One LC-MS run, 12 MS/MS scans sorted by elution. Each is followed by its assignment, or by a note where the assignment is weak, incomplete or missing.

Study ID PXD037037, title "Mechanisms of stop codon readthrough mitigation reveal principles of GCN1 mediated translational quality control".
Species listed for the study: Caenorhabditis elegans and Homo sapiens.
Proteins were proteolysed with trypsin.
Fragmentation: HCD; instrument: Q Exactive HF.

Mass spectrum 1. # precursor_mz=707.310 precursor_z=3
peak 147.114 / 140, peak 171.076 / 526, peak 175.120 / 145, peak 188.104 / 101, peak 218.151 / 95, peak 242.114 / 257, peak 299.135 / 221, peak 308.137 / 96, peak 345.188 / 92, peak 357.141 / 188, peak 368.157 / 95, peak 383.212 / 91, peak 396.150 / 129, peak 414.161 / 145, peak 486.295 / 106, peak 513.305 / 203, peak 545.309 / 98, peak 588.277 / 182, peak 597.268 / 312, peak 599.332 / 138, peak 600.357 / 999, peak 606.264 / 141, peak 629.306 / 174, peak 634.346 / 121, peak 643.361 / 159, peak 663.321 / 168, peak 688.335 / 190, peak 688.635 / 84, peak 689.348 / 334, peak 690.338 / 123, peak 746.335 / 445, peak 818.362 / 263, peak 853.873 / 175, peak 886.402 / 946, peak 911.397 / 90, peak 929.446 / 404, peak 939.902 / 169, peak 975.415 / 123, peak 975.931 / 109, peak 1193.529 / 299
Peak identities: 175.12: y1; 345.19: y3; 629.31: y6; 886.40: y9; 1193.53: y12; 597.27: y12^2; 746.34: y15^2; 818.36: y17^2; 853.87: y18^2; 911.40: y19^2; 939.90: y20^2; 975.42: y21^2; 171.08: b2; 242.11: b3; 299.14: b4; 414.16: b5; 396.15: b5-H2O; 308.14: internal P(+15.99)GH; 357.14: internal P(+15.99)AGD; 606.26: internal P(+15.99)GQP(+15.99)GH
Top candidate: GP(+15.99)AGDAGSP(+15.99)GQP(+15.99)GHP(+15.99)GSP(+15.99)GNP(+15.99)GR (prob. 0.70)

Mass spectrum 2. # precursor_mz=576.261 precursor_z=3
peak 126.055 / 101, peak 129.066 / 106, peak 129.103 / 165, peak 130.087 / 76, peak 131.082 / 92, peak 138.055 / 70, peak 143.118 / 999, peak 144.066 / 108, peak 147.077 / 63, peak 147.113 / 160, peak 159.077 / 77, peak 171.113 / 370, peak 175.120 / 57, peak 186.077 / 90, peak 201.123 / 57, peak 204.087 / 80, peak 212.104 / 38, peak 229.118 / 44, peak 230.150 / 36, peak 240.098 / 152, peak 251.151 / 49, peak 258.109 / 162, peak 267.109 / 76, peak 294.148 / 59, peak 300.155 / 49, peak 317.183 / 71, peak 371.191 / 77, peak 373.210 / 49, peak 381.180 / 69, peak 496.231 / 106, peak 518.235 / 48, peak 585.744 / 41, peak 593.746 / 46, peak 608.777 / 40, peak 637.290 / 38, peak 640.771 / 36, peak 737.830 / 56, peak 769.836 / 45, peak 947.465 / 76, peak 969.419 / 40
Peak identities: 147.11: y1; 294.15: y2; 381.18: y3; 518.24: y4; 593.75: y9^2; 171.11: b2; 300.16: b3; 129.10: y1-H2O; 130.09: y1-NH3; 230.15: y2-CH4SO; 317.18: y3-CH4SO; 769.84: y12-H2O^2; 143.12: a2; 201.12: internal VE-CO; 229.12: internal VE; 240.10: internal EQ-H2O; 258.11: internal EQ; 267.11: internal EH; 371.19: internal EQL
Top candidate: AVEQLH(+15.99)EEQEHSM(+15.99)K (prob. 0.60) or AVEQLHEEQEH(+15.99)SM(+15.99)K (prob. 0.05)

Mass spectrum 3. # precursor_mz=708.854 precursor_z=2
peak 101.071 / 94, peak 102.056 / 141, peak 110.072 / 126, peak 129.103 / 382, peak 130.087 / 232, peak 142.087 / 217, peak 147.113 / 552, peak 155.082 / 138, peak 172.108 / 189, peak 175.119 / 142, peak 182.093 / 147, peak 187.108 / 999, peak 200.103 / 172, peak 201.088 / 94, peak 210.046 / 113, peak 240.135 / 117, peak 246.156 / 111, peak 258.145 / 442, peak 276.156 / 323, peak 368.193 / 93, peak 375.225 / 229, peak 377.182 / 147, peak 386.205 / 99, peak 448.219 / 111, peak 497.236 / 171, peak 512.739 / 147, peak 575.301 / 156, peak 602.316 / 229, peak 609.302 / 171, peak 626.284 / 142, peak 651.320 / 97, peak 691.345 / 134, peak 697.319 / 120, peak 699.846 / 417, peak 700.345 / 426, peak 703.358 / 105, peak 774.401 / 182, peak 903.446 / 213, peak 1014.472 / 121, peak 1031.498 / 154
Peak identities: 147.11: y1; 276.16: y2; 375.23: y3; 575.30: y5; 703.36: y6; 774.40: y7; 903.45: y8; 1031.50: y9; 609.30: y10^2; 200.10: b2; 386.21: b3; 129.10: y1-H2O; 130.09: y1-NH3; 258.15: y2-H2O; 1014.47: y9-NH3; 182.09: b2-H2O; 368.19: b3-H2O; 497.24: b4-NH3; 626.28: b5-NH3; 697.32: b6-NH3; 448.22: b8-H2O^2; 512.74: b9-H2O^2; 101.07: a1; 172.11: a2; 699.85: precursor-H2O^2; 700.35: precursor-NH3^2; 201.09: internal EA; 102.06: Imm-E
Top candidate: QAK(+58.01)QEAQAEVEK (prob. 0.75)

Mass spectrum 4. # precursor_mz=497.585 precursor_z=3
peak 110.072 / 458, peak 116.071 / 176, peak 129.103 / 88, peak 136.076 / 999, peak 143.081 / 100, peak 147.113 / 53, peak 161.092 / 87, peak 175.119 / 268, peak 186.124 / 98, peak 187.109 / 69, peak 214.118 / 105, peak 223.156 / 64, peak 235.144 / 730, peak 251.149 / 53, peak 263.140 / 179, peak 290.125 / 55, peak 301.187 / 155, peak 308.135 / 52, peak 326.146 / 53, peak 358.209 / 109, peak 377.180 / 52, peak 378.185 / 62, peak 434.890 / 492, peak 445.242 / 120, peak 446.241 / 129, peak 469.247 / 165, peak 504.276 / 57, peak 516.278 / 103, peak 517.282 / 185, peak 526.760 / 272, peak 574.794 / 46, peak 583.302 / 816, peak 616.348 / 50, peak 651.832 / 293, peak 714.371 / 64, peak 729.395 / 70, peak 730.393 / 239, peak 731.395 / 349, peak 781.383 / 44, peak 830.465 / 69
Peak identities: 175.12: y1; 504.28: y4; 781.38: y6; 469.25: y7^2; 526.76: y8^2; 583.30: y9^2; 651.83: y10^2; 434.89: y10^3; 326.15: b3; 574.79: y9-NH3^2; 308.14: b3-H2O; 161.09: a2; 223.16: internal HL-CO; 251.15: internal HL; 110.07: Imm-H; 136.08: Imm-Y
Top candidate: STHLDRYNSIER (prob. 0.99)

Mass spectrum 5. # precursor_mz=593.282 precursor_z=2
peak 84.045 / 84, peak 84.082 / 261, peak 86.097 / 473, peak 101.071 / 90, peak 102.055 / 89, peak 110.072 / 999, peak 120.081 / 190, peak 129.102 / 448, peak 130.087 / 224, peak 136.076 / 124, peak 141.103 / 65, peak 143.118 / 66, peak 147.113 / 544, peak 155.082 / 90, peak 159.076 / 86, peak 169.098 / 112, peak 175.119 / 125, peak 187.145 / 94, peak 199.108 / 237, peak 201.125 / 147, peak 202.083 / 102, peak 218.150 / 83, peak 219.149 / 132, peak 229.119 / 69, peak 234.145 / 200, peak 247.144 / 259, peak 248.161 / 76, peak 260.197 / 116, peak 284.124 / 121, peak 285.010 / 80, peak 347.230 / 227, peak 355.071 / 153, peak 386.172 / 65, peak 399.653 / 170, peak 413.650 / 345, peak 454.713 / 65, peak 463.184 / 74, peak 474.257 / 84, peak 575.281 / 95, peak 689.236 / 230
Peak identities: 147.11: y1; 260.20: y2; 689.24: b5; 413.65: b6^2; 463.18: b7^2; 129.10: y1-H2O; 130.09: y1-NH3; 84.05: Imm-E-H2O; 84.08: Imm-K-NH3; 86.10: Imm-L/I; 102.06: Imm-E; 110.07: Imm-H; 120.08: Imm-F
Top candidate: HC(+57.02)DEFHVLK picked at isotope +1 (prob. 0.95)

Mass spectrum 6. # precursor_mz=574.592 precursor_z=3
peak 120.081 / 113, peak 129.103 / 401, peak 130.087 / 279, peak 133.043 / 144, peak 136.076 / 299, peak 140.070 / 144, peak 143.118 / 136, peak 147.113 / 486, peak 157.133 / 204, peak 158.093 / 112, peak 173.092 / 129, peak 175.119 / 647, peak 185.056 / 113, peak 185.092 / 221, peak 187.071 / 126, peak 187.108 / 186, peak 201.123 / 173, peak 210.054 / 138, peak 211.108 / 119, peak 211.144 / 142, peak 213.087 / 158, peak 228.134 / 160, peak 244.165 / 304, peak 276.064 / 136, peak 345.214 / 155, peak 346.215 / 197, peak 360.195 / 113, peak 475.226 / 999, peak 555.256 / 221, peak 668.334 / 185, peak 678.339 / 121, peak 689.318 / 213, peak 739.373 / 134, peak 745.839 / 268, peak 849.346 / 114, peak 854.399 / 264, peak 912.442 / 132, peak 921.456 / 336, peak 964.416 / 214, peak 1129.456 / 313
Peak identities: 175.12: y1; 475.23: y4; 689.32: y6; 849.35: y7; 745.84: y13^2; 158.09: y1-NH3; 213.09: b2-H2O; 555.26: b5-H2O; 668.33: b6-H2O; 739.37: b7-H2O; 854.40: b8-H2O; 1129.46: b10-H2O; 173.09: internal TA; 187.07: internal AD; 276.06: internal DC(+57.02); 133.04: Imm-C(cam)
Top candidate: ETADRLADC(+57.02)DVGQDR picked at isotope +1 (prob. 0.90)

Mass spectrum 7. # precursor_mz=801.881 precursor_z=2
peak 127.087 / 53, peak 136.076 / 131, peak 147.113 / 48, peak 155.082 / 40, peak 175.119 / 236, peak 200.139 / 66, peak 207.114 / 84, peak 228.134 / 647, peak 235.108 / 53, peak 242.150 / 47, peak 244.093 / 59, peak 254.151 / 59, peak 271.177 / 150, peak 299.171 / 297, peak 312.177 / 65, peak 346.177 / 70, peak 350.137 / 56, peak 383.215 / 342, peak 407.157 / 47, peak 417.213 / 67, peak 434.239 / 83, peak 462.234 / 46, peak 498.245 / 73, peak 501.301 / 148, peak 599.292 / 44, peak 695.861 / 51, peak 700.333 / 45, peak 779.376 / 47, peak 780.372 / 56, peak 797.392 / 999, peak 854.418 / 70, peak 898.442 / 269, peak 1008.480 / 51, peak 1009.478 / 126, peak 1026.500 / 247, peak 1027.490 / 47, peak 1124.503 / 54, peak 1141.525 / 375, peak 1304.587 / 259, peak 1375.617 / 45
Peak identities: no assignments
Top candidate: no confident match

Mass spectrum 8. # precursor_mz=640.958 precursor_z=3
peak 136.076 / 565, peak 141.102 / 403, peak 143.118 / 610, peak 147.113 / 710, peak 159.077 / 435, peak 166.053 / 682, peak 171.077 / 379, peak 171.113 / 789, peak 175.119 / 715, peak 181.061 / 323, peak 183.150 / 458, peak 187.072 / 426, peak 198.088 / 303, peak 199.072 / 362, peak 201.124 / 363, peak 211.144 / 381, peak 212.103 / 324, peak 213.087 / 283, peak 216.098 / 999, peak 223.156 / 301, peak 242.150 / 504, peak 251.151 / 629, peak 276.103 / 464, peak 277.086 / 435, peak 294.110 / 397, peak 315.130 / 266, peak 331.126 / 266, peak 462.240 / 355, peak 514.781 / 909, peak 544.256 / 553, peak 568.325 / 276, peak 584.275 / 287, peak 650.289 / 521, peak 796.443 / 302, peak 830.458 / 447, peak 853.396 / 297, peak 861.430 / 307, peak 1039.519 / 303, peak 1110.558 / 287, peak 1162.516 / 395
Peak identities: 166.05: y1; 294.11: y2; 544.26: y4; 861.43: y7; 853.40: y14^2; 216.10: b2; 331.13: b3; 276.10: y2-H2O; 277.09: y2-NH3; 198.09: b2-H2O; 199.07: b2-NH3
Top candidate: TNDQDRDSQGFIHLQM(+15.99) (prob. 0.90)

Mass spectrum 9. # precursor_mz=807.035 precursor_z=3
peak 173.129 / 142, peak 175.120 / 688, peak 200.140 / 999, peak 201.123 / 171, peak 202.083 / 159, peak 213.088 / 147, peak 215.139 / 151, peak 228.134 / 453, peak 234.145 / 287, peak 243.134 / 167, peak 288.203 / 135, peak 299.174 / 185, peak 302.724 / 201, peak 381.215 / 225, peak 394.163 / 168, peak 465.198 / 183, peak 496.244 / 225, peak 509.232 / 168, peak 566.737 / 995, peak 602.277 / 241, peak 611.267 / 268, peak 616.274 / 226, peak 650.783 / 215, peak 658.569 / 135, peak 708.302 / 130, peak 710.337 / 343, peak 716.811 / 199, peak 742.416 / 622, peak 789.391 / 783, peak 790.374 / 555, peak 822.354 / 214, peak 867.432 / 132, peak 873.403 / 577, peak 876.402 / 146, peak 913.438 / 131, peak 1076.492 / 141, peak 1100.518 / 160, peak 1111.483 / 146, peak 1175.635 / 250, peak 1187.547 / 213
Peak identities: 234.15: y2; 381.22: y3; 496.24: y4; 611.27: y5; 710.34: y6; 873.40: y7; 1100.52: y9; 1187.55: y10; 228.13: b2; 299.17: b3; 509.23: b9^2; 566.74: b10^2; 616.27: b11^2; 716.81: b13^2; 650.78: b12-H2O^2; 708.30: b13-NH3^2; 200.14: a2; 202.08: internal SN
Top candidate: NIAHGEHEEDVSNIYVDDFSK picked at isotope +1 (prob. 0.99)

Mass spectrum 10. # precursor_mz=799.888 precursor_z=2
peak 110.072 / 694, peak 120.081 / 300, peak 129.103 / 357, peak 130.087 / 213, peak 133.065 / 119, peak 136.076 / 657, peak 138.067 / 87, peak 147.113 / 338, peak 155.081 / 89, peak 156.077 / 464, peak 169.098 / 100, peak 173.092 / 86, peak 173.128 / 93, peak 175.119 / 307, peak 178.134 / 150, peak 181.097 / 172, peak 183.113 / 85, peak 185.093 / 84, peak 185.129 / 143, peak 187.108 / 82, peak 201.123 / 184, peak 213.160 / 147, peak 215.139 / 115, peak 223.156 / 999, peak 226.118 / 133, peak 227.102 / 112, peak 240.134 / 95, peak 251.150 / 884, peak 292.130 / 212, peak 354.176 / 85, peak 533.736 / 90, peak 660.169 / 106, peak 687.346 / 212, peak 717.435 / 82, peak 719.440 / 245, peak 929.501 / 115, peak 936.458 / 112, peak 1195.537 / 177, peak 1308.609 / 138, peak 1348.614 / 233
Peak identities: 156.08: y1; 687.35: y6; 1348.61: y12; 251.15: b2; 138.07: y1-H2O; 223.16: a2; 185.09: internal PS; 227.10: internal PE; 110.07: Imm-H; 136.08: Imm-Y
Top candidate: HLPEYASNPSAYIH (prob. 0.50)

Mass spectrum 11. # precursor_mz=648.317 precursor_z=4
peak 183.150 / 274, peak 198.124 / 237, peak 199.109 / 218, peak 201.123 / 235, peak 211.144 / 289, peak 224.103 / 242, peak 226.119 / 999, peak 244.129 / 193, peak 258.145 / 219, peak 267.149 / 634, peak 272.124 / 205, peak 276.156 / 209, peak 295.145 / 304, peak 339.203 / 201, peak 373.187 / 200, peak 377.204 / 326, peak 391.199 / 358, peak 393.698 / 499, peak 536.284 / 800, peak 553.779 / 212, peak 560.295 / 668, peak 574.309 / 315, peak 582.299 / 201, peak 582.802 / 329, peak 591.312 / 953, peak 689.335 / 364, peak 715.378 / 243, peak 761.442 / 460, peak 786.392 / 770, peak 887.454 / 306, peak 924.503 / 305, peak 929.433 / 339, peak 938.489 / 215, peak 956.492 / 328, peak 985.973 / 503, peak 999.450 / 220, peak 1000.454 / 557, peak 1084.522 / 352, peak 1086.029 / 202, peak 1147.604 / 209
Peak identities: 560.30: y4; 689.34: y5; 786.39: y6; 393.70: y6^2; 985.97: y16^2; 1086.03: y18^2; 226.12: internal GVS-H2O; 244.13: internal GVS; 272.12: internal N(+0.98)GV
Top candidate: FN(+0.98)GVSINNEQRVEVDTPETFHR picked at isotope +1 (prob. 0.90)

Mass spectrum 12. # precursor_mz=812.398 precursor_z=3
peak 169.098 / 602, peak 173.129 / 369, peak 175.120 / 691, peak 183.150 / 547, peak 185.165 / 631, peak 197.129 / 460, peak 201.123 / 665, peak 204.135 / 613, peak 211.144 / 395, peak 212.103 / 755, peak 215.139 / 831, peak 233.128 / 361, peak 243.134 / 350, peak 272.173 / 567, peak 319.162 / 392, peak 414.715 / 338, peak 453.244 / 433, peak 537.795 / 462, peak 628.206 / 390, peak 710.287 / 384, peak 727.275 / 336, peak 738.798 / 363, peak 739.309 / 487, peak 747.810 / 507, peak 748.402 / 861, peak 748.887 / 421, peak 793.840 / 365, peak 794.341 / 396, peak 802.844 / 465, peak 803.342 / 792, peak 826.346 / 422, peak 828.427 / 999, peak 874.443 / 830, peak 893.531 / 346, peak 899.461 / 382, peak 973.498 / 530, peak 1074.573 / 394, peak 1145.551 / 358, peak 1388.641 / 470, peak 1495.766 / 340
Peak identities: 175.12: y1; 893.53: y8; 1495.77: y13; 628.21: b5; 727.28: b6; 826.35: b7
Top candidate: MDEHDVVLPNEFDHAQIVIGR picked at isotope +1 (prob. 0.60) or MDEHDVVLPN(+0.98)EFDHAQIVIGR (prob. 0.25)